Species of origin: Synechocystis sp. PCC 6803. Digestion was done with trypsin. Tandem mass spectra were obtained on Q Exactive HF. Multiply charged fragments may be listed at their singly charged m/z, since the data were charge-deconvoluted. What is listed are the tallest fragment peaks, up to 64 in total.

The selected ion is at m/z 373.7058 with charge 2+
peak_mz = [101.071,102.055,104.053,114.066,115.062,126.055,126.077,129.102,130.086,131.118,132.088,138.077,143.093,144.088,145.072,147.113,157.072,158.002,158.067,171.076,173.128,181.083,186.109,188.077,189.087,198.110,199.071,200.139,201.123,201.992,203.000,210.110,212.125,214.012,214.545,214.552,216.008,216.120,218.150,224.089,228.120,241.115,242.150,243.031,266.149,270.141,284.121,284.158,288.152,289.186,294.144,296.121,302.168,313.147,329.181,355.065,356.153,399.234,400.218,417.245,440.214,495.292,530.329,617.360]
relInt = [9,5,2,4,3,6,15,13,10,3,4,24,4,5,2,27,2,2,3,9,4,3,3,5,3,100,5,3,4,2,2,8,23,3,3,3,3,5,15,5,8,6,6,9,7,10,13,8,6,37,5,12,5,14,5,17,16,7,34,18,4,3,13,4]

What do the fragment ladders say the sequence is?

Precursor record: m/z 373.7058 | charge 2+ | neutral mass 745.397 Da.

The y-ion series, read from the C-terminus, with a start of 19.018 (water plus a proton):
y1 147.113: +128.095 = K
y2 218.150: +71.037 = A
y3 289.186: +71.036 = A
y4 417.245: +128.059 = Q
y5 530.329: +113.084 = L/I
y6 617.360: +87.031 = S
Going from the last y ion to the whole peptide (MH+): 129.04 = E

The spectrum matches ESLQAAK, whose calculated mass is 745.397 Da. Note that the steps do not separate L from I.

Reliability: almost certain
Fragment assignments:
ion	m/z
imm Q	101.071
a1+	102.055
y1-H2O+	129.102
y1-NH3+	130.086
y1+	147.113
a2+	189.087
b2-H2O+	199.071
y2-H2O+	200.139
y2-NH3+	201.123
y2+	218.150
y3+	289.186
a3+	302.168
internal-SLQ	329.181
y4-H2O+	399.234
y4-NH3+	400.218
y4+	417.245
b4-H2O+	440.214
y5+	530.329
y6+	617.360